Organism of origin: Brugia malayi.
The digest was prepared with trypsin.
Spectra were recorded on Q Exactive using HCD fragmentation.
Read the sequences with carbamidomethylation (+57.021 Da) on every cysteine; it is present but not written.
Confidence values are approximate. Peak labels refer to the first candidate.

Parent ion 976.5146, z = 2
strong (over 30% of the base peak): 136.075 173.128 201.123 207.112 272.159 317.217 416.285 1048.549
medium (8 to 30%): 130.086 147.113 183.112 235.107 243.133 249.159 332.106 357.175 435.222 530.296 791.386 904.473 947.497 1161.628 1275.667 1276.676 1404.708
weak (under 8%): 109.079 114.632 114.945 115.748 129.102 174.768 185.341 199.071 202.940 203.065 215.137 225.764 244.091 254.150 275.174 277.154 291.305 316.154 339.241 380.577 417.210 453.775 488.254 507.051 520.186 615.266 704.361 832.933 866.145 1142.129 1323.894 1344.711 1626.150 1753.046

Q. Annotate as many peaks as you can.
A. [(147.113, "y1"), (317.217, "y3"), (416.285, "y4"), (947.497, "y9"), (1048.549, "y10"), (1161.628, "y11"), (1275.667, "y12"), (1404.708, "y13"), (201.123, "b2"), (272.159, "b3"), (435.222, "b4"), (791.386, "b7"), (904.473, "b8"), (129.102, "y1-H2O"), (130.086, "y1-NH3"), (183.112, "b2-H2O"), (254.150, "b3-H2O"), (417.210, "b4-H2O"), (530.296, "b5-H2O"), (173.128, "a2"), (203.065, "int SD"), (207.112, "int AY-CO"), (215.137, "int IT"), (235.107, "int AY"), (243.133, "int LE"), (244.091, "int EN"), (249.159, "int YL-CO"), (277.154, "int YL"), (332.106, "int SDE"), (357.175, "int LEN"), (136.075, "immonium Y")]

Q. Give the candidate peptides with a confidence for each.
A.
1. SIAYLENITSDESIVGIK (0.99)

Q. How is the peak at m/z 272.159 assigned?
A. Ion: b3. m/z: 272.159. Corresponds to the first 3 residues (SIA), charge 1+.

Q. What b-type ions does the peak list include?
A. b2, b3, b4, b7 and b8.